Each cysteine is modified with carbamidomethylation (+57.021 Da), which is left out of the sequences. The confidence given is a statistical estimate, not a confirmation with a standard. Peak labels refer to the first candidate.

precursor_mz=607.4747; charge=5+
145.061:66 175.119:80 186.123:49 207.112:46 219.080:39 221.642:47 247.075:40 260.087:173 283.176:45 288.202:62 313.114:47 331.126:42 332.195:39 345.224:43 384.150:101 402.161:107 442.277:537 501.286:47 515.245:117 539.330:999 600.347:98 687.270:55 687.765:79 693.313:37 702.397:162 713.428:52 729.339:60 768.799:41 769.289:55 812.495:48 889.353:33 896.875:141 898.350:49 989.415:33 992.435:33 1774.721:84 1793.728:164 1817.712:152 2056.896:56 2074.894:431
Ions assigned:
- 175.119: y1 +R
- 345.224: y3 +LG
- 442.277: y4 +P
- 221.642: y4++
- 539.330: y5 +P
- 702.397: y6 +Y
- 896.875: y15++
- 2074.894: y18 +PGK
- 145.061: b2 +SG
- 260.087: b3 +D
- 331.126: b4 +A
- 402.161: b5 +A
- 515.245: b6 +I
- 729.339: b8 +VD
- 1774.721: y15-H2O
- 2056.896: y18-H2O
- 313.114: b4-H2O
- 384.150: b5-H2O
- 186.123: internal-GK
- 219.080: internal-DM-CO
- 247.075: internal-DM
- 283.176: internal-PGK
Suggested sequence: SGDAAIVDMVPGKPMCVESFSDYPPLGR with a calcium ion in place of two protons (+37.947 Da); the site is not settled
Posterior probability: 0.90
Precursor neutral mass: 3032.337 Da

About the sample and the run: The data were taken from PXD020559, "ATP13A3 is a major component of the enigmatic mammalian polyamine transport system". Material from Cricetulus griseus was analysed. For digestion, trypsin was used. The measurements were made on Q Exactive HF. The peak lists were processed by MaxQuant, which moves fragments of known charge to their 1+ m/z.